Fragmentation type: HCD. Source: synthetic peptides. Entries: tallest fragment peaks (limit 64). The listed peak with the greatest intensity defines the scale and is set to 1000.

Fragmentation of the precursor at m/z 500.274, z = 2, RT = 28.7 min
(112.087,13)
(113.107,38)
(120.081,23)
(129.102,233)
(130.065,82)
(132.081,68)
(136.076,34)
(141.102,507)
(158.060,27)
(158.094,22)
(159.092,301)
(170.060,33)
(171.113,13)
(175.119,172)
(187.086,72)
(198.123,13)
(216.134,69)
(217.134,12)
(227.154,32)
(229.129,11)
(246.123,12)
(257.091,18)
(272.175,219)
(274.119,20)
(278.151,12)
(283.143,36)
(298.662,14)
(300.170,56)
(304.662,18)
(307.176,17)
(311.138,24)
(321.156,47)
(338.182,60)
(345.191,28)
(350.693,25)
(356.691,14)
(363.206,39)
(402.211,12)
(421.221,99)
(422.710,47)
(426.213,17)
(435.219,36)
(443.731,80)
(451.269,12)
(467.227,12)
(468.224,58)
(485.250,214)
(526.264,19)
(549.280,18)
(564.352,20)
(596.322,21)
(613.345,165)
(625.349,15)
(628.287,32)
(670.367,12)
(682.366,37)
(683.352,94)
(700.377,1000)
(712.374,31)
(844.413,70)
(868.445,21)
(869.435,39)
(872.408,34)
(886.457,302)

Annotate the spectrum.
y1 = 175.119 | y2 = 338.182 | y3 = 485.250 | y4 = 613.345 | y4(2+) = 307.176 | y5 = 700.377 | y5(2+) = 350.693 | y6 = 886.457 | y6(2+) = 443.731 | b2 = 300.170 | y1-NH3 = 158.094 | y2-NH3 = 321.156 | y3-NH3 = 468.224 | y4-NH3 = 596.322 | y4-NH3(2+) = 298.662 | y5-H2O = 682.366 | y5-NH3 = 683.352 | y6-H2O = 868.445 | y6-NH3 = 869.435 | y6-NH3(2+) = 435.219 | a2 = 272.175 | internal SK-H2O = 198.123 | internal SK = 216.134 | internal WS-CO = 246.123 | internal WS = 274.119 | internal FY-CO = 283.143 | internal FY = 311.138 | internal WSK = 402.211 | internal SKFY = 526.264 | internal WSKF = 549.280 | R-NH3 immonium = 112.087 | F immonium = 120.081 | Y immonium = 136.076 | W immonium = 159.092

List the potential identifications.
- IWSKFYR (0.99)

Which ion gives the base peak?
m/z 700.377 is due to y5, that is, the last 5 residues (SKFYR), charge 1+.

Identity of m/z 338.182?
That's y2 at m/z 338.182, in other words the last 2 residues (YR), charge 1+.

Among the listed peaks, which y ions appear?
y1, y2, y3, y4, y5 and y6.